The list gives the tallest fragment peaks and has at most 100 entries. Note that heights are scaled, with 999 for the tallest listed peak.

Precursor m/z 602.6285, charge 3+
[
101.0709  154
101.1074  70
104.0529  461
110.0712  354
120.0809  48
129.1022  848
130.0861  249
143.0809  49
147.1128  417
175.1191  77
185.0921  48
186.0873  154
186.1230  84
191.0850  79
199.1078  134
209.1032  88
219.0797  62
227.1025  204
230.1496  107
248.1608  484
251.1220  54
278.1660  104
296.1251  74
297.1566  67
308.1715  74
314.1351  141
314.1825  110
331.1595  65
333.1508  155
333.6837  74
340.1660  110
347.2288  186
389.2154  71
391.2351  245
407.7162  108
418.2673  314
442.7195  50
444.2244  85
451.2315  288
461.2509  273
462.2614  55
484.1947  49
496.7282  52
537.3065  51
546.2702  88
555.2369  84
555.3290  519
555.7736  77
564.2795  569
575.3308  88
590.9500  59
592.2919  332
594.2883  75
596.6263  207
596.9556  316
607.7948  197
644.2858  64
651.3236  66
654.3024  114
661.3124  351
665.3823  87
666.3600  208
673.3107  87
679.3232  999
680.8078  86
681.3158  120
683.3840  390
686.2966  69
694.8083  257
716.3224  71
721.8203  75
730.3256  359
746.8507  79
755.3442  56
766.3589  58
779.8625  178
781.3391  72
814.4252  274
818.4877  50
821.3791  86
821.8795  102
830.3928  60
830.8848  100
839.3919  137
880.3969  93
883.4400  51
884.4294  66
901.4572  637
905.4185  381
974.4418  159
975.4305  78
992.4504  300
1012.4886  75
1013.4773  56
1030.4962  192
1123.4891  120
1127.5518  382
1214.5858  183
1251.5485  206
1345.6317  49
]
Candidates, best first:
1) KGQFMSPESMQHAVTK [0.99]
Modified residues: none
Precursor mass error: +2.0 ppm
Matched intensity: 87%
Bonds covered: 15 of 15
Neutral mass: 1804.864 Da
Residues the ladder does not order: none
Fragment matches: 101.07 -> immonium Q, 101.11 -> a1, 104.05 -> immonium M, 110.07 -> immonium H, 120.08 -> immonium F, 129.10 -> y1-H2O, 130.09 -> y1-NH3, 147.11 -> y1, 185.09 -> SP internal, 186.09 -> GQ internal, 186.12 -> b2, 191.09 -> MS-CO internal, 199.11 -> PE-CO internal, 209.10 -> HA internal, 219.08 -> MS internal, 227.10 -> PE internal, 230.15 -> y2-H2O, 248.16 -> y2, 278.17 -> y5++, 296.13 -> SPE-H2O internal, 297.16 -> b3-NH3, 308.17 -> HAV internal, 314.14 -> SPE internal, 314.18 -> b3, 331.16 -> b6-H2O++, 333.68 -> y6-NH3++, 340.17 -> b6++, 347.23 -> y3, 407.72 -> y7++, 418.27 -> y4, 442.72 -> y8-NH3++, 444.22 -> b4-NH3, 451.23 -> y8++, 461.25 -> b4, 484.19 -> SMQH internal, 496.73 -> b9++, 555.33 -> y5, 564.28 -> y10++, 592.29 -> b5, 596.63 -> prec-H2O+++, 596.96 -> prec-NH3+++, 607.79 -> y11++, 661.31 -> b6-H2O, 666.36 -> y6-NH3, 673.31 -> y12++, 679.32 -> b6, 683.38 -> y6, 686.30 -> b12-NH3++, 694.81 -> b12++, 721.82 -> b13-NH3++, 730.33 -> b13++, 746.85 -> y13++, 779.86 -> b14++, 814.43 -> y7, 821.38 -> b15-H2O++, 821.88 -> b15-NH3++, 830.39 -> b15++, 830.88 -> y15-NH3++, 839.39 -> y15++, 883.44 -> y8-H2O, 884.43 -> y8-NH3, 901.46 -> y8, 905.42 -> b8, 974.44 -> b9-H2O, 975.43 -> b9-NH3, 992.45 -> b9, 1012.49 -> y9-H2O, 1013.48 -> y9-NH3, 1030.50 -> y9, 1123.49 -> b10, 1127.55 -> y10, 1214.59 -> y11, 1251.55 -> b11, 1345.63 -> y12

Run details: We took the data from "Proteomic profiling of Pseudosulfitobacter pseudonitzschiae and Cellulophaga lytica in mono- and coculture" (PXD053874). Organisms in this study: Cellulophaga lytica and Pseudosulfitobacter pseudonitzschiae. Experimental condition: material: cells from agar colonies; medium: RMAR agar (1.2% agar). The proteins underwent trypsin digestion. Acquired on Orbitrap Exploris 480 with HCD.